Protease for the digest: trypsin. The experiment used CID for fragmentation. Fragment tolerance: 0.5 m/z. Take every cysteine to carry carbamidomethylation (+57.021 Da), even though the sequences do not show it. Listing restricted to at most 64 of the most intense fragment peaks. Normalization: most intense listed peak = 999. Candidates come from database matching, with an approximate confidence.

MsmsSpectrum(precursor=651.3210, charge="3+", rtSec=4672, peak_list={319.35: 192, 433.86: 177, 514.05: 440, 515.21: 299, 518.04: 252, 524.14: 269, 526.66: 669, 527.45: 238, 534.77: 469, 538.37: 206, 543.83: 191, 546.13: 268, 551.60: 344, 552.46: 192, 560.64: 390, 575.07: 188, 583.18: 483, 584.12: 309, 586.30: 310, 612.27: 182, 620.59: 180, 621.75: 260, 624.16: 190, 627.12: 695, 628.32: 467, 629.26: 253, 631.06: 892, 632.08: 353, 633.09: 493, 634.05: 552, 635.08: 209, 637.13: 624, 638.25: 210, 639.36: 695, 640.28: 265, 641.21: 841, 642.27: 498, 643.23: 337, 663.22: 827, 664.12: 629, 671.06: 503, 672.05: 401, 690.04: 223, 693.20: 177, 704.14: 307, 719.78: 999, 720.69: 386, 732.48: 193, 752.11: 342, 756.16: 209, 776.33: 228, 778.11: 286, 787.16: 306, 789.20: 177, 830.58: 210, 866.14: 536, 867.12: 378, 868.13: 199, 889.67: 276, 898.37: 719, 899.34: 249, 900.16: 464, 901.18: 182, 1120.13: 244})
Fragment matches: 637.13 [y(5)] | 752.11 [y(6)] | 866.14 [y(7)] | 526.66 [y(9)^2] | 583.18 [y(10)^2] | 663.22 [y(11)^2] | 719.78 [y(12)^2] | 776.33 [y(13)^2] | 898.37 [y(15)^2] | 514.05 [b(5)] | 627.12 [b(6)] | 787.16 [b(7)] | 543.83 [b(10)^2] | 534.77 [b(10)-H2O^2] | 638.25 [y(5) isotope] | 867.12 [y(7) isotope]
ID: GVDEILCISVNDPFVM(+15.99)K - 99%
Elemental formula: C85H138N20O28S2; Precursor mass error: -1.0 ppm; Intensity explained: 34%; Bonds covered: 9 of 16; Measured neutral mass: 1950.941 Da